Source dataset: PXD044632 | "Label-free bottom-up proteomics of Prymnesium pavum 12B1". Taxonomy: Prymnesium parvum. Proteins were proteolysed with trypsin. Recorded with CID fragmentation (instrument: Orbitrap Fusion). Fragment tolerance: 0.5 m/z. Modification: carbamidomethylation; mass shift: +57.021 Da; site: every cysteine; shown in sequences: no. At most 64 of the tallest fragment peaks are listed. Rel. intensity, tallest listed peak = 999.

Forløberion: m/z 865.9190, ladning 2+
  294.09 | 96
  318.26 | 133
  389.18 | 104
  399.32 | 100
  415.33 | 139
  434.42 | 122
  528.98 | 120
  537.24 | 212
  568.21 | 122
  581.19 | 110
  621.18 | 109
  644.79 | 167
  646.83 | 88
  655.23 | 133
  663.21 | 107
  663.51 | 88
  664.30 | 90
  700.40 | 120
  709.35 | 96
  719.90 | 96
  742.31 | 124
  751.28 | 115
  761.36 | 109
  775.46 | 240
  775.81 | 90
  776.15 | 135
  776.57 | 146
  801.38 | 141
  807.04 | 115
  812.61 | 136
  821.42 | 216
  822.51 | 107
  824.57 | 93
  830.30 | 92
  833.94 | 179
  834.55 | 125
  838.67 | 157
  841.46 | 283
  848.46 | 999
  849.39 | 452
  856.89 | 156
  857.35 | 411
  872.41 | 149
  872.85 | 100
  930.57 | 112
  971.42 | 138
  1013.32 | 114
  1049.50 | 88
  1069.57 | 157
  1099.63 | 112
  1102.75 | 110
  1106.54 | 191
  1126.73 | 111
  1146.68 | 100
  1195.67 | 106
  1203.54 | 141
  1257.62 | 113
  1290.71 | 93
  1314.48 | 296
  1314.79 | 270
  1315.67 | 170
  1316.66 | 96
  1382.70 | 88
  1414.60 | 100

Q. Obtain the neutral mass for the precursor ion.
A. 1729.823 Da, obtained as 2 × (m/z − 1.00728).

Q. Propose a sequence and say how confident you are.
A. AM(ox)VVGGTQVATYDQFK
P(correct): 99%
Runners-up: none found

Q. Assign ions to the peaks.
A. y2 at 294.09, b3 at 318.26, a4 at 389.18, b4-18 at 399.32, y4 at 537.24, y5 at 700.40, b8-18 at 742.31, y6 at 801.38, b9-18 at 841.46, p-18(2+) at 857.35, y7 at 872.41, b10 at 930.57, y8 at 971.42, y9 at 1099.63, y11 at 1257.62, y12 at 1314.48

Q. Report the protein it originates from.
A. Mitochondrial 2-oxoglutarate/malate carrier protein (AB1Y20_005852, A0AB34J449), residues 179 to 194.

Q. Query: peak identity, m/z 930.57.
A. That peak, m/z 930.57, is b10: the first 10 residues (AMVVGGTQVA), charge 1+.

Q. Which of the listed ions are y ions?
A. y2, y4, y5, y6, y7, y8, y9, y11 and y12.